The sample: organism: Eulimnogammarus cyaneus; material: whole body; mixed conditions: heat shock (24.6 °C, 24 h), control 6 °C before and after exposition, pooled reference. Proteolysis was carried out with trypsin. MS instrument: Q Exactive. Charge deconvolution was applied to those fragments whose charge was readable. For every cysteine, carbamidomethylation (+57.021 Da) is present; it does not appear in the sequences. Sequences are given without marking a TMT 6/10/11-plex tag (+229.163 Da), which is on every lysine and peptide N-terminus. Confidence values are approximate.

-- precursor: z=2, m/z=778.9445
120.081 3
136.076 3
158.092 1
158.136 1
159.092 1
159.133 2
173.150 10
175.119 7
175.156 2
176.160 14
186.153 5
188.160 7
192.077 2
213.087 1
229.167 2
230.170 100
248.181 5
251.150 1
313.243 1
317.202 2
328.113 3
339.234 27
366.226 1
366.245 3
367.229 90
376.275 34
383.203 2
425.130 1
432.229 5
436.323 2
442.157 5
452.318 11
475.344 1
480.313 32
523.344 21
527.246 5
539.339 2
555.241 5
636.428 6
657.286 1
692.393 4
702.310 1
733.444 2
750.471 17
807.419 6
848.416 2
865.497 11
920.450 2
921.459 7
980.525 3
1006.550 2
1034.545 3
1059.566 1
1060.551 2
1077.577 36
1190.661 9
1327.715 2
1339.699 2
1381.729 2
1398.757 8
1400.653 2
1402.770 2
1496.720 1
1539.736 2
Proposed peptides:
1. HLPNDDLFK (prob. 0.80)
2. HLPDNDLFK (prob. 0.15)
What each peak is (first sequence): 120.081: imm F | 230.170: whole tag | 339.234: a1 | 367.229: b1 | 376.275: y1 | 442.157: int(PNDD) | 452.318: a2 | 480.313: b2 | 523.344: y2 | 555.241: int(PNDDL) | 636.428: y3 | 702.310: int(PNDDLF) | 733.444: y4-H2O | 921.459: b6 | 980.525: y6 | 1006.550: a7 | 1034.545: b7 | 1059.566: y7-H2O | 1060.551: y7-NH3 | 1077.577: y7 | 1190.661: y8